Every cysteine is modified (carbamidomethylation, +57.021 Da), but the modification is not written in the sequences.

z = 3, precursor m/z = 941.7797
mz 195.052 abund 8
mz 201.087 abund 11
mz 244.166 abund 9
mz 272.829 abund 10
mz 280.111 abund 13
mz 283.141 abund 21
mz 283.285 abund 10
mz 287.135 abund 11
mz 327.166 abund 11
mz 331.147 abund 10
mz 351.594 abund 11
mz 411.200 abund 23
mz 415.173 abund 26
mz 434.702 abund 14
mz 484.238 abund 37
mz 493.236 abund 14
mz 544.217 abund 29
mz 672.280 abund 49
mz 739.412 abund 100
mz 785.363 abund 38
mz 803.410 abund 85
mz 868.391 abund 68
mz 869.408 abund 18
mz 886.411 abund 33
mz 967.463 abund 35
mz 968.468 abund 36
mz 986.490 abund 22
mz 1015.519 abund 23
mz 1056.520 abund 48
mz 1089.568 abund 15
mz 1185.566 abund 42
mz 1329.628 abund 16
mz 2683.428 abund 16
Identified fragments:
m/z 803.410: y7
m/z 415.173: b3 +[Carbamyl]-AYH
m/z 544.217: b4 +E
m/z 672.280: b5 +Q
m/z 785.363: b6 +L
m/z 886.411: b7 +T
m/z 493.236: b8++ +V
m/z 1056.520: b9 +A
m/z 1185.566: b10 +E
m/z 739.412: y7-CH4SO
m/z 868.391: b7-H2O
m/z 434.702: b7-H2O++
m/z 967.463: b8-H2O
m/z 968.468: b8-NH3
m/z 484.238: b8-H2O++
m/z 201.087: int. AE
m/z 283.141: int. PAN
m/z 287.135: int. TNA
m/z 411.200: int. PANQ
Match: [Carbamyl]-AYHEQLTVAEITNACFEPANQM[Oxidation]VK
Chance of being right: 0.40
Measured neutral mass: 2822.317 Da

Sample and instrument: The analysed material came from Homo sapiens. The sample: strain: HEK293 stably expressing dCas9BAP and BirA; material: crosslinked chromatin; treatment: no guide (dCas9 alone); extract: streptavidin pull-down of biotinylated dCas9 (CAPTURE). The protease used was trypsin. The spectra come from Q Exactive, and fragmentation was by HCD.